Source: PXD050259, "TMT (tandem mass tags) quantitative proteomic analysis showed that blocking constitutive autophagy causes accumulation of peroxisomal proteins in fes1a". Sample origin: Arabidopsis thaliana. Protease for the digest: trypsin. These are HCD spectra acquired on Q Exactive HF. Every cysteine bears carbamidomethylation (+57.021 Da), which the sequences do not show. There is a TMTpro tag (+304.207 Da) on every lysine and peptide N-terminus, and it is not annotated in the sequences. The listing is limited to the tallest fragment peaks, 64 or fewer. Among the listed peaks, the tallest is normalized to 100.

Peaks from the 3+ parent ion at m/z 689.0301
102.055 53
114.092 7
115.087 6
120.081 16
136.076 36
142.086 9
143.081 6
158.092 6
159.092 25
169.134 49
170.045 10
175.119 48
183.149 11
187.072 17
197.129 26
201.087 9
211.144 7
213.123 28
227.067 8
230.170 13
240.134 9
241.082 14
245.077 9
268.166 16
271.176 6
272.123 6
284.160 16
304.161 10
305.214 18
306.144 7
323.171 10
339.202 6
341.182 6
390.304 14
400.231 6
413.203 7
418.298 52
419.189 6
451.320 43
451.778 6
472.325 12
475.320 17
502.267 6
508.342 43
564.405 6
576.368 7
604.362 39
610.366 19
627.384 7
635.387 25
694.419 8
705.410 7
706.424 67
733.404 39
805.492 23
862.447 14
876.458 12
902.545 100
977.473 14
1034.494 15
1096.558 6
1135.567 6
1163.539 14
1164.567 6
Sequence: IGEEEDGEPVAYALLR (99%)
PTMs: only the fixed ones
Formula: C85[13C]7H146N20[15N]2O31
Mass error: -0.7 ppm
Bonds covered: 13 of 15
Neutral mass: 2064.068 Da
Annotation:
902.545  y(8)
706.424  y(6)
102.055  immonium E
418.298  b(1)
169.134  int. PV-CO
175.119  y(1)
604.362  b(3)
733.404  b(4)
136.076  immonium Y
197.129  int. PV
635.387  y(5)
805.492  y(7)
305.214  cleaved tag
475.320  b(2)
187.072  int. GE
268.166  int. PVA
1034.494  b(7)
390.304  a(1)
977.473  b(6)
862.447  b(5)
1163.539  b(8)
472.325  y(4)
245.077  int. ED
227.067  int. ED-H2O
306.144  int. AYA
705.410  a(4)
576.368  a(3)
502.267  int. PVAYA
158.092  y(1)-NH3
451.778  y(8)^2+
271.176  y(2)-NH3